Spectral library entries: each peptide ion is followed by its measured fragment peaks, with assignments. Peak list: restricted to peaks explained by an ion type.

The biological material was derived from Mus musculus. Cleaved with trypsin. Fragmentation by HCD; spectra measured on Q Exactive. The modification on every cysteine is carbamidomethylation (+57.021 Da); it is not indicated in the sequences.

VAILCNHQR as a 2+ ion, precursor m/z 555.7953
[84.045,7.12] imm(Q-17)
[86.097,100.00] imm(L/I)
[101.071,4.68] imm(Q)
[110.072,10.24] imm(H)
[112.087,4.14] imm(R-17)
[143.118,19.19] a2
[157.134,11.24] int AI-28
[171.113,33.59] b2
[175.119,18.80] y1
[185.128,7.42] int AI
[284.197,17.44] b3
[303.177,8.26] y2
[357.659,6.16] y5^2
[414.201,22.75] y6^2
[440.238,7.06] y3
[470.743,18.42] y7^2
[506.262,13.46] y8^2
[547.285,4.04] prec-17^2
[714.309,38.53] y5
[827.394,39.62] y6
[940.479,13.79] y7
ID confidence: 99%

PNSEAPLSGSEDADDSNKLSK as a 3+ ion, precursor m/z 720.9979
[183.149,22.86] int PL-28
[189.086,10.30] int SE-28
[201.123,13.77] int LS
[211.144,11.74] int PL
[212.103,62.16] b2
[217.081,15.92] int SE
[234.145,32.25] y2
[288.119,10.89] int SEA
[298.176,13.83] int PLS
[299.135,26.61] b3
[347.229,16.54] y3
[410.167,15.61] b4-18
[411.153,14.65] b4-17
[428.178,26.68] b4
[453.732,9.40] y8^2
[471.219,11.76] a5
[481.202,16.54] b5-18
[482.189,20.98] b5-17
[499.215,63.38] b5
[546.768,10.68] y10^2
[596.272,11.40] b6
[611.290,11.73] y11^2
[676.403,26.73] y6
[683.311,10.75] y13^2
[683.811,11.52] y13^2+i
[709.362,16.02] b7
[726.825,23.17] y14^2
[773.421,14.95] y7-18
[791.434,21.63] y7
[822.896,15.75] y16-18^2
[823.387,25.73] y16-17^2
[831.894,100.00] y16^2
[853.405,10.75] b9
[867.415,28.54] y17^2
[906.454,36.21] y8
[975.445,12.06] y19^2
[975.946,16.32] y19^2+i
[977.492,30.74] y9
[1032.476,9.72] y20^2
[1092.513,34.40] y10
[1221.567,14.25] y11
[1308.590,14.78] y12
[1365.607,18.58] y13
[1366.617,21.01] y13+i
[1452.650,27.05] y14
[1662.776,13.38] y16
ID confidence: 99%